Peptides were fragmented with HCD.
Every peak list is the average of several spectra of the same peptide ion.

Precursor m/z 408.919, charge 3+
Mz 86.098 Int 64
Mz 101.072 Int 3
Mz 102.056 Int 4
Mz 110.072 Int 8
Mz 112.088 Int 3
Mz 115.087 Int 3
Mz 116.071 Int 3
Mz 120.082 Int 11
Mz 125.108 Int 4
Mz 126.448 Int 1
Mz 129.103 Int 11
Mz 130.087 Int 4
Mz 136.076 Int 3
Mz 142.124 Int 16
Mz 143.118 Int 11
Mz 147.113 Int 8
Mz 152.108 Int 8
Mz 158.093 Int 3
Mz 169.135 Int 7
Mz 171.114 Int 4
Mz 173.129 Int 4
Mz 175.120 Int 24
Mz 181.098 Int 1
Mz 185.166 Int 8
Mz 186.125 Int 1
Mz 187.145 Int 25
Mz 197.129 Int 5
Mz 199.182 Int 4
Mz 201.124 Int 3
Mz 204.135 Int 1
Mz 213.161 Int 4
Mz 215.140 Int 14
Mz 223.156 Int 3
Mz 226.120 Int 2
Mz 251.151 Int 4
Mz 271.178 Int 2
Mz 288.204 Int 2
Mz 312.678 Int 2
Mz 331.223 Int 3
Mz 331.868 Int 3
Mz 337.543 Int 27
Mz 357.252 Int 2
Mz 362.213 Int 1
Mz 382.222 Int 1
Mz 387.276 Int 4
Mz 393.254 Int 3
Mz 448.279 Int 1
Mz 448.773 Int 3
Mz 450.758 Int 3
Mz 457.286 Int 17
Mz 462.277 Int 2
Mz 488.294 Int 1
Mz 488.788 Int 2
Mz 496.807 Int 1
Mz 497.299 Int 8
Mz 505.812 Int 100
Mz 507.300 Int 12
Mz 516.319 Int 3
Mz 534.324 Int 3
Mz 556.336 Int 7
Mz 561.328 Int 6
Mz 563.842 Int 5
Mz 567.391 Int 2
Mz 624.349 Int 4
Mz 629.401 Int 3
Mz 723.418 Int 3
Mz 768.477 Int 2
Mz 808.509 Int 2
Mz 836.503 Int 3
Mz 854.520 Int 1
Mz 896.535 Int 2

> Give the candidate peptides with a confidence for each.
1. LTPQRLEVLR (prob. 99%)

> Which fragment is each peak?
y8++ at 505.812 | imm(L/I) at 86.098 | y8+++ at 337.543 | a2+ at 187.145 | y1+ at 175.120 | y7++ at 457.286 | b2+ at 215.140 | y8-NH3++ at 497.299 | int VL-CO at 185.166 | y9++ at 556.336 | b2-H2O+ at 197.129 | int VL at 213.161 | y3+ at 387.276 | int PQRLE at 624.349 | imm(E) at 102.056 | y6++ at 393.254 | y1-NH3+ at 158.093 | y7-NH3++ at 448.773 | y5+ at 629.401 | int PQRLEV at 723.418 | y4+ at 516.319 | imm(R-NH3) at 112.088 | imm(Q) at 101.072 | int PQ at 226.120 | y7-NH3+ at 896.535 | y2+ at 288.204 | y6-NH3+ at 768.477 | y2-NH3+ at 271.178 | y7-H2O++ at 448.279 | y8-H2O++ at 496.807 | int PQR at 382.222